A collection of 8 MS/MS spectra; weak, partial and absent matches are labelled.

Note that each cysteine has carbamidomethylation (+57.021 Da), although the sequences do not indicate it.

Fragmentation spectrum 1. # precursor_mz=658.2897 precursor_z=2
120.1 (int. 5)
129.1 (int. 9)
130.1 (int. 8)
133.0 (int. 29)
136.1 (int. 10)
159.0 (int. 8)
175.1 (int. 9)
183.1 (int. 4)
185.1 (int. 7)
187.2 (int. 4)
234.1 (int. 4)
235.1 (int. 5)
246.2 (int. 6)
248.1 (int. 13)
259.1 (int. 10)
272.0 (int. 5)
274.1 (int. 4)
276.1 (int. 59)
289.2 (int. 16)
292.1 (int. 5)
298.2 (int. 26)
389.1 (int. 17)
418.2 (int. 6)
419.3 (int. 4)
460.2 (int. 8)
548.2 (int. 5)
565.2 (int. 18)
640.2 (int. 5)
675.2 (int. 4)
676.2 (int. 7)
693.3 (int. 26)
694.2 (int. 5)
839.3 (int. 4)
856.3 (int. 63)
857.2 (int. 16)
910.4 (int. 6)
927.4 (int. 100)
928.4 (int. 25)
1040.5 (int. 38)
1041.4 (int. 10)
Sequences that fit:
1. DCIAYQFENR, firm
Intensity explained: 78%
Marked peaks:
120.1 → Imm-F
136.1 → Imm-Y
175.1 → y1
248.1 → a2
272.0 → y2-NH3
276.1 → b2
289.2 → y2
389.1 → b3
418.2 → y3
460.2 → b4
548.2 → y4-NH3
565.2 → y4
675.2 → y5-H2O
676.2 → y5-NH3
693.3 → y5
694.2 → y5 iso1
839.3 → y6-NH3
856.3 → y6
857.2 → y6 iso1
910.4 → y7-NH3
927.4 → y7
928.4 → y7 iso1
1040.5 → y8
1041.4 → y8 iso1

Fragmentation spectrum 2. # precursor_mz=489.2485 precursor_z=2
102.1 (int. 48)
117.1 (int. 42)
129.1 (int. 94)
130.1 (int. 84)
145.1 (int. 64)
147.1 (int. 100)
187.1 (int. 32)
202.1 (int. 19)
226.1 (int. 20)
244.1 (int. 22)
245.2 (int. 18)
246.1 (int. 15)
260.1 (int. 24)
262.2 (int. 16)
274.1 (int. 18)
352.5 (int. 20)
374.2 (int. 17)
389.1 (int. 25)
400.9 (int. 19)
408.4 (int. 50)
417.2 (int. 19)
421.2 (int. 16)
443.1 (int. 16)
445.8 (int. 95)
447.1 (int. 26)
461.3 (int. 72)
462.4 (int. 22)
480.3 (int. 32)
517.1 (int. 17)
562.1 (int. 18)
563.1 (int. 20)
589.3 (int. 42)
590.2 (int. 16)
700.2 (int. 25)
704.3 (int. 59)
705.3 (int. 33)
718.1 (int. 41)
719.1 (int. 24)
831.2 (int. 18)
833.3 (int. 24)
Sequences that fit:
1. SGKN(+0.98)NSEIK, good
2. SGKNN(+0.98)SEIK, speculative
Intensity explained: 51%
Marked peaks (top candidate):
117.1 → a2
129.1 → y1-H2O
145.1 → b2
147.1 → y1
260.1 → y2
389.1 → y3
417.2 → y7^2
445.8 → y8^2
480.3 → parent-H2O^2
589.3 → b6
700.2 → b7-H2O
705.3 → y6
718.1 → b7
719.1 → b7 iso1
831.2 → b8
833.3 → y7

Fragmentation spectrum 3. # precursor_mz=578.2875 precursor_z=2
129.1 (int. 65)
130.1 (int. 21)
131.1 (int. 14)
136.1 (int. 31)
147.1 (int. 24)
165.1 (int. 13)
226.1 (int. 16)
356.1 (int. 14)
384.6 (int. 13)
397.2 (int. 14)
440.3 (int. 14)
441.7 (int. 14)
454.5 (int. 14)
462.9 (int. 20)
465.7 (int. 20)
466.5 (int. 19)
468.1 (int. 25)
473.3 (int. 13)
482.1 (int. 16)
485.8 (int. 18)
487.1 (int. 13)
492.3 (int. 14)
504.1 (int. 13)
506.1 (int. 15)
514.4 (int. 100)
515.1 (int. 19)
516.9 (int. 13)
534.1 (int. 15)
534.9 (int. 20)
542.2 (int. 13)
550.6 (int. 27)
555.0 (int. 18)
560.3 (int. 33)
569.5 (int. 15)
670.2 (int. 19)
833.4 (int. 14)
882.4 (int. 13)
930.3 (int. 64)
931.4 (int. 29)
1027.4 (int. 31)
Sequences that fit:
1. KPPYSN(+0.98)ASYK, firm
Intensity explained: 52%
Marked peaks:
129.1 → y1-H2O
136.1 → Imm-Y
147.1 → y1
226.1 → b2
397.2 → y3
465.7 → y8^2
468.1 → y4 or b4-H2O
514.4 → y9^2
569.5 → parent-H2O^2
670.2 → y6
833.4 → y7
930.3 → y8
931.4 → y8 iso1
1027.4 → y9

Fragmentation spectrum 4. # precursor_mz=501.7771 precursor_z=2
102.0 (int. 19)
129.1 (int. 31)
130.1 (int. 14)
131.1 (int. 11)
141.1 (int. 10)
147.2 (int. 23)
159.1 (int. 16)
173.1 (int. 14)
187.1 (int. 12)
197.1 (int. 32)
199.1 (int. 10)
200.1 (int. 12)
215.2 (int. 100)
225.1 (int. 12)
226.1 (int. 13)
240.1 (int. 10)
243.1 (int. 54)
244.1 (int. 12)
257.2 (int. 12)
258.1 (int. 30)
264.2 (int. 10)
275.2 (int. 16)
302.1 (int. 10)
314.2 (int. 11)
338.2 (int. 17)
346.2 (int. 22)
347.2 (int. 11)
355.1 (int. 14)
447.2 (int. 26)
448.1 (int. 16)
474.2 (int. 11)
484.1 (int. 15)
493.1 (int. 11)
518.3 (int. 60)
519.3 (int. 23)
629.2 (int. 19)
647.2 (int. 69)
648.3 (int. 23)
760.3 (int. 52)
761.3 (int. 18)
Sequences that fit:
1. ELIKN(+0.98)EQK, firm
Intensity explained: 54%
Marked peaks:
102.0 → a1
129.1 → y1-H2O
147.2 → y1
215.2 → a2
225.1 → b2-H2O
243.1 → b2
257.2 → y2-H2O
258.1 → y2-NH3
275.2 → y2
338.2 → b3-H2O
493.1 → parent-H2O^2
647.2 → y5
648.3 → y5 iso1
760.3 → y6
761.3 → y6 iso1

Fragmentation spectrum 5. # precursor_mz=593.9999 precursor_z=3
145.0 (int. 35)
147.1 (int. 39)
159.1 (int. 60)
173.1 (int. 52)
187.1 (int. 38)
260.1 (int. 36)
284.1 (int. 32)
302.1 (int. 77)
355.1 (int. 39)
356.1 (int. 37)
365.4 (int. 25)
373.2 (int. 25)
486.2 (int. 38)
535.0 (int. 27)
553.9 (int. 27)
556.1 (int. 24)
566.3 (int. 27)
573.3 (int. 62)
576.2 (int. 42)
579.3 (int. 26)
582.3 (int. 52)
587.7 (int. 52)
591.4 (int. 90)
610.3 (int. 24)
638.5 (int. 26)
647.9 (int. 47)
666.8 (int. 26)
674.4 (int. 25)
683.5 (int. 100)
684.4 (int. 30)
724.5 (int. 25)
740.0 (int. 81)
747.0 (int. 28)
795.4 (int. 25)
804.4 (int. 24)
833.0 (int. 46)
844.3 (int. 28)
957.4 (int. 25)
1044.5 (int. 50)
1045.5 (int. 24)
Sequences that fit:
1. N(+0.98)GELAIHSIDDKIIIK, firm
Intensity explained: 55%
Marked peaks:
145.0 → a2
147.1 → y1
173.1 → b2
187.1 → y3^2
260.1 → y2
284.1 → b3-H2O
302.1 → b3
365.4 → y6^2
373.2 → y3
486.2 → b5
591.4 → y10^2
647.9 → y11^2 or b12^2
674.4 → y12-H2O^2
683.5 → y12^2
740.0 → y13^2
804.4 → y14^2
833.0 → y15^2
1044.5 → y9
1045.5 → y9 iso1

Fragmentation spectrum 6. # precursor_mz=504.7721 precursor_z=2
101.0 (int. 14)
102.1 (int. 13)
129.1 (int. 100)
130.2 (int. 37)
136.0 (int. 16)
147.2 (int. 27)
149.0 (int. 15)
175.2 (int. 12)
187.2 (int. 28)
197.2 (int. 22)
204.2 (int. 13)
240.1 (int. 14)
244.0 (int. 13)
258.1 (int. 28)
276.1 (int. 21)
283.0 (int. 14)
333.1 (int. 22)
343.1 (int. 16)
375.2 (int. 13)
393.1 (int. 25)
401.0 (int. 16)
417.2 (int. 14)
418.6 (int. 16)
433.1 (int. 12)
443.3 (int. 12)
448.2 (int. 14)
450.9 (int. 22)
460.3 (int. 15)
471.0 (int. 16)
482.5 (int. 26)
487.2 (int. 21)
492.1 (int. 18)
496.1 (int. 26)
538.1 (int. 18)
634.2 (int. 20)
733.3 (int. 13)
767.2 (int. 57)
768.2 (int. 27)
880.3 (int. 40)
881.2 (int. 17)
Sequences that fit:
1. KINN(+0.98)YIN(+0.98)K, fair
2. KIN(+0.98)NYIN(+0.98)K, speculative
Marked peaks (top candidate):
101.0 → a1
136.0 → Imm-Y
244.0 → y2-H2O
375.2 → y3
471.0 → b4
538.1 → y4
634.2 → b5
767.2 → y6
768.2 → y6 iso1
880.3 → y7
881.2 → y7 iso1

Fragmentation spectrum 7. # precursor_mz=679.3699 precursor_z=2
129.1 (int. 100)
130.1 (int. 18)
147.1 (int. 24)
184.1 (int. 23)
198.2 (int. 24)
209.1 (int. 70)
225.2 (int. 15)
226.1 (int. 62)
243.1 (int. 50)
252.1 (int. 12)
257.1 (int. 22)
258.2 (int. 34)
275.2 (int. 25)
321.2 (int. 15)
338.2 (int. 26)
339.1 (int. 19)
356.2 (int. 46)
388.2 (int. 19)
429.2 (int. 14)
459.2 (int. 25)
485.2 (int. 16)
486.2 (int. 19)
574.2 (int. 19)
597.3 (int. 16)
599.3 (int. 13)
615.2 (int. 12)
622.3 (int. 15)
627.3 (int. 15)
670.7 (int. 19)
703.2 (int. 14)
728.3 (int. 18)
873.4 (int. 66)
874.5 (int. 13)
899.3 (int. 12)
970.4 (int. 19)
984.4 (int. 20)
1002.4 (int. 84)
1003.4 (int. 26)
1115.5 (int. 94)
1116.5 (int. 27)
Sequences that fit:
1. QIDKELQN(+0.98)LQK, tentative
2. Q(+0.98)IDKELQNLQK, speculative
3. QIDKELQ(+0.98)NLQK, speculative
Marked peaks (top candidate):
129.1 → y1-H2O or y2-H2O^2
147.1 → y1
257.1 → y2-H2O
275.2 → y2
388.2 → y3
485.2 → b4
486.2 → y4-NH3
597.3 → b5-NH3 or b10-H2O^2
615.2 → y10^2
873.4 → y7
874.5 → y7 iso1
970.4 → b8
984.4 → y8-NH3
1116.5 → y9

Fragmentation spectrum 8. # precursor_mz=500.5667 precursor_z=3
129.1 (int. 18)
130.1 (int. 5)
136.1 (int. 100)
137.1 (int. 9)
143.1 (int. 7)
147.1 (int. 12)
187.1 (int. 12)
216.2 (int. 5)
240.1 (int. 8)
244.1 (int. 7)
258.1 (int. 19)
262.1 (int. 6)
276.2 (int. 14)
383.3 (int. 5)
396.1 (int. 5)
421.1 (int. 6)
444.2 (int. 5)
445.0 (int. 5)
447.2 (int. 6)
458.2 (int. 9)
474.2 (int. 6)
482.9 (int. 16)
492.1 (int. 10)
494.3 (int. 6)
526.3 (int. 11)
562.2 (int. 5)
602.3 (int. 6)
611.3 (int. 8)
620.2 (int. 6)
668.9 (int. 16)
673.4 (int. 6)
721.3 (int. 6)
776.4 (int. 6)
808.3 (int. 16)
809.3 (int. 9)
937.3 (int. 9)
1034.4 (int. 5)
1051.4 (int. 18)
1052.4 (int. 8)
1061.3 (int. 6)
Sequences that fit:
1. YN(+0.98)GINESTKTDEK, firm
Intensity explained: 67%
Marked peaks:
129.1 → y1-H2O
136.1 → Imm-Y
147.1 → y1
258.1 → y2-H2O
276.2 → y2
421.1 → a4
474.2 → y4-H2O
492.1 → y4
526.3 → y9^2
611.3 → y11^2
620.2 → y5
668.9 → y12^2
721.3 → y6
808.3 → y7
809.3 → y7 iso1
937.3 → y8
1034.4 → y9-NH3
1051.4 → y9
1052.4 → y9 iso1

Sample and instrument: Sample: Plasmodium berghei anka. The study examines how the guanylyl cyclase GCα is regulated in Plasmodium berghei, identifying membrane cofactors UGO and SLF needed for schizont egress and gametocyte stimulation. Co-immunoprecipitations from purified gametocytes were analysed by mass spectrometry to find GCα interaction partners. For these measurements the instrument was Orbitrap Fusion Lumos. Fragments were measured at unit resolution, so match them within 0.5 m/z.